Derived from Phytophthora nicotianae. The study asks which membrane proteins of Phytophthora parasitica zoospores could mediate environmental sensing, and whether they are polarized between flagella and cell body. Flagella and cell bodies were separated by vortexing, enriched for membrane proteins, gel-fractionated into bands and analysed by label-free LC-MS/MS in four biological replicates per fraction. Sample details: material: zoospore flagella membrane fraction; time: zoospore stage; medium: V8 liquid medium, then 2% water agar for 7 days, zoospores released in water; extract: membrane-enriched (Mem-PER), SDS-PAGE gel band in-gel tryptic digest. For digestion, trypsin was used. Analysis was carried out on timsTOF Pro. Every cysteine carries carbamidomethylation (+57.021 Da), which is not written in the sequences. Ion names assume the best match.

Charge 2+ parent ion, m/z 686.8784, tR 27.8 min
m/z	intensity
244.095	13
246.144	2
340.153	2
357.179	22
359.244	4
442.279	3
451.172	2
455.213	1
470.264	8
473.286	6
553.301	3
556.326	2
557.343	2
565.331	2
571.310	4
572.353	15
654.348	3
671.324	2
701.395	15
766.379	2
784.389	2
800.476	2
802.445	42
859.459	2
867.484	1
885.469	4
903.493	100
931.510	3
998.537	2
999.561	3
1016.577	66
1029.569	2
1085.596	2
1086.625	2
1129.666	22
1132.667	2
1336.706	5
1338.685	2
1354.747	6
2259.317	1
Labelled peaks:
m/z 359.244: y3 +IAR
m/z 473.286: y4 +N
m/z 572.353: y5 +V
m/z 701.395: y6 +E
m/z 802.445: y7 +T
m/z 903.493: y8 +T
m/z 1016.577: y9 +I
m/z 1129.666: y10 +I
m/z 565.331: y10++
m/z 244.095: b2 +DQ
m/z 357.179: b3 +I
m/z 470.264: b4 +I
m/z 571.310: b5 +T
m/z 999.561: y9-NH3
m/z 556.326: y10-H2O++
m/z 340.153: b3-NH3
m/z 553.301: b5-H2O
m/z 654.348: b6-H2O
ID: DQIITTEVNIAR [99%]
Modified residues: none; Chemical formula: C58H101N17O21; Calculated mass: 1371.7358 Da; Precursor error: +4.7 ppm; Share of listed intensity explained: 86%; Backbone bonds with an ion: 8 of 11; Observed mass: 1371.742 Da